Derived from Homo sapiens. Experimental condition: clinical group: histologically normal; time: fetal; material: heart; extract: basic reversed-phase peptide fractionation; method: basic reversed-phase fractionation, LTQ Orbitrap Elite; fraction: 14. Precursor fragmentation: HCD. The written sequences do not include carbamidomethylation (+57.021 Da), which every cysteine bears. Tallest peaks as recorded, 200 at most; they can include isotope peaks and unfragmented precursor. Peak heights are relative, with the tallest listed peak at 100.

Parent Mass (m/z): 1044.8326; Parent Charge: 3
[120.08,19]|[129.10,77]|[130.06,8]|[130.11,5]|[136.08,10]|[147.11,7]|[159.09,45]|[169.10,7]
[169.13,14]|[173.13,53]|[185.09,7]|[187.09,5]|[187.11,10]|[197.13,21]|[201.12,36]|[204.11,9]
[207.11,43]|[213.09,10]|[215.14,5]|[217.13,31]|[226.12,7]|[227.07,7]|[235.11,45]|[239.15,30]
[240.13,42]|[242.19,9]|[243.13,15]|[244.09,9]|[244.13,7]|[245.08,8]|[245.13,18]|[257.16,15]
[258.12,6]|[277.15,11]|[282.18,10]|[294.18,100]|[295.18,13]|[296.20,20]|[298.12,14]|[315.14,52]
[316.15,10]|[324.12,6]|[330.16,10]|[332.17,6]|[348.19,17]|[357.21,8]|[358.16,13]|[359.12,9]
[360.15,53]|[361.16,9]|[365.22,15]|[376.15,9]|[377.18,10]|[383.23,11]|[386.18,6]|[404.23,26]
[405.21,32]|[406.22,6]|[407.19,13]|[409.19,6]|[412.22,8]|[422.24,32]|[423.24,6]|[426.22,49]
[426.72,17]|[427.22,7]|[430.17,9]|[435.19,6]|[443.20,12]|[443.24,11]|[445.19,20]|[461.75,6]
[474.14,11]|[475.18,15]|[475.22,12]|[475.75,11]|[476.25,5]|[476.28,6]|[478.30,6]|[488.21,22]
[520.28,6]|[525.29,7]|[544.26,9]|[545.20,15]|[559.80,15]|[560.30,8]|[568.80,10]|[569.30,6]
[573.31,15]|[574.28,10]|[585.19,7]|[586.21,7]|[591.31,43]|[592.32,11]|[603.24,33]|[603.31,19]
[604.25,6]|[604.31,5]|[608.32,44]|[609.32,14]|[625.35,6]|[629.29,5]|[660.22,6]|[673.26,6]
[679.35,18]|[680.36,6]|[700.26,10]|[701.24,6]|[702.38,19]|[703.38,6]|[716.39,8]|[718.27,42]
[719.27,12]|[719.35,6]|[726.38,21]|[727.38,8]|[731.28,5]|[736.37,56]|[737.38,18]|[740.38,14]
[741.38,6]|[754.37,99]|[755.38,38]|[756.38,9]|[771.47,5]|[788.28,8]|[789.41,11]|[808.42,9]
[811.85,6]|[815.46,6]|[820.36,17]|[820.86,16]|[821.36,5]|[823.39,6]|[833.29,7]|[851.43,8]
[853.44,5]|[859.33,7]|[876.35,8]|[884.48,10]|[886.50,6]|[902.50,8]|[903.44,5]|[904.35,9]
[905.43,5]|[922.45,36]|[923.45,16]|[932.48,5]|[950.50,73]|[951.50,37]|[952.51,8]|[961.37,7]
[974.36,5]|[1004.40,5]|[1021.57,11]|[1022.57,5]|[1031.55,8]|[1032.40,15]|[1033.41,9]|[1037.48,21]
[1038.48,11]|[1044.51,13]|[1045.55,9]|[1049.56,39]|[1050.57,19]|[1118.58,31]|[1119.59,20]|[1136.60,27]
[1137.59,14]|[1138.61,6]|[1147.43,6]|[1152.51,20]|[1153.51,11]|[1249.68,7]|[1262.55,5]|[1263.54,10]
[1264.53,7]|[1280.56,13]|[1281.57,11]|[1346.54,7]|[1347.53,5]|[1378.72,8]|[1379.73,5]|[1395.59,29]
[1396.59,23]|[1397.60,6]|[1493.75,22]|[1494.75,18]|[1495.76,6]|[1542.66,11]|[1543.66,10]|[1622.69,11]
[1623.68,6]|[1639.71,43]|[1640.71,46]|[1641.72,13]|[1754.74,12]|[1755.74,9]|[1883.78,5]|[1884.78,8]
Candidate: SFIKDYPVVSIEDPFDQDDWGAWQKF (0.99)
Mods: none
Molecular formula: C148H202N32O44
Precursor mass error: +6.6 ppm
Intensity explained: 80%
Backbone bonds with an ion: 23 of 25
Protein: Alpha-enolase (ENO1, P06733)
Stretches of unproven order: S1-F2, K25-F26
Assignments: imm(F) (120.08) | imm(Y) (136.08) | imm(W) (159.09) | internal VS-H2O (169.10) | internal PV-CO (169.13) | internal SI-CO (173.13) | internal DP-CO (185.09) | internal VS (187.11) | internal PV (197.13) | internal SI (201.12) | a2 (207.11) | internal DP (213.09) | internal IE-CO (215.14) | internal PF-CO (217.13) | internal ED-H2O (227.07) | b2 (235.11) | internal IK (242.19) | internal IE (243.13) | internal DQ (244.09) | internal KD (244.13) | internal ED (245.08) | internal PF (245.13) | internal QK (257.16) | internal AW (258.12) | y2-NH3 (277.15) | y2 (294.18) | y2 isotope (295.18) | internal PVV (296.20) | internal WQ (315.14) | internal WQ isotope (316.15) | internal SIE (330.16) | b3 (348.19) | internal IKD (357.21) | internal IED (358.16) | internal DQD (359.12) | internal DPF (360.15) | internal DPF isotope (361.16) | internal DYP (376.15) | internal PVVS (383.23) | internal AWQ (386.18) | y3-H2O (404.23) | y3-NH3 (405.21) | y3-NH3 isotope (406.22) | internal KDY (407.19) | y3 (422.24) | y3 isotope (423.24) | b7++ (426.22) | b7++ isotope (426.72) | b7++ 2nd isotope (427.22) | internal DWGA (430.17) | internal GAWQ (443.20) | internal WQK (443.24) | internal SIED (445.19) | internal DQDD (474.14) | internal DPFD (475.18) | internal DYPV (475.22) | b8++ (475.75) | b8++ isotope (476.25) | b4 (476.28) | internal PFDQ (488.21) | internal IKDY (520.28) | b9++ (525.29) | internal QDDW (545.20) | b10-H2O++ (559.80) | b10-H2O++ isotope (560.30) | b10++ (568.80) | b10++ isotope (569.30) | b5-H2O (573.31) | b5-NH3 (574.28) | b5 (591.31) | b5 isotope (592.32) | internal PFDQD (603.24) | internal PFDQD isotope (604.25) | y4 (608.32) | y4 isotope (609.32) | internal PVVSIE (625.35) | y5 (679.35) | y5 isotope (680.36) | internal PFDQDD (718.27) | internal PFDQDD isotope (719.27) | y6-NH3 (719.35) | a6 (726.38) | a6 isotope (727.38) | y6 (736.37) | y6 isotope (737.38) | b6 (754.37) | b6 isotope (755.38) | b6 2nd isotope (756.38) | y13-NH3++ (811.85) | y13++ (820.36) | y13++ isotope (820.86) | y13++ 2nd isotope (821.36) | b7 (851.43) | y7-NH3 (905.43) | y7 (922.45) | y7 isotope (923.45) | b8-H2O (932.48) | b8 (950.50) | b8 isotope (951.50) | b8 2nd isotope (952.51) | a9 (1021.57) | a9 isotope (1022.57) | b9-H2O (1031.55) | y8 (1037.48) | y8 isotope (1038.48) | b9 (1049.56) | b9 isotope (1050.57) | b10-H2O (1118.58) | b10-H2O isotope (1119.59) | b10 (1136.60) | b10 isotope (1137.59) | y9 (1152.51) | y9 isotope (1153.51) | b11 (1249.68) | y10-H2O (1262.55) | y10-NH3 (1263.54) | y10 (1280.56) | y10 isotope (1281.57) | b12 (1378.72) | b12 isotope (1379.73) | y11 (1395.59) | y11 isotope (1396.59) | y11 2nd isotope (1397.60) | b13 (1493.75) | b13 isotope (1494.75) | b13 2nd isotope (1495.76) | y12 (1542.66) | y12 isotope (1543.66) | y13-NH3 (1622.69) | y13-NH3 isotope (1623.68) | y13 (1639.71) | y13 isotope (1640.71) | y13 2nd isotope (1641.72) | y14 (1754.74) | y14 isotope (1755.74) | y15 (1883.78) | y15 isotope (1884.78)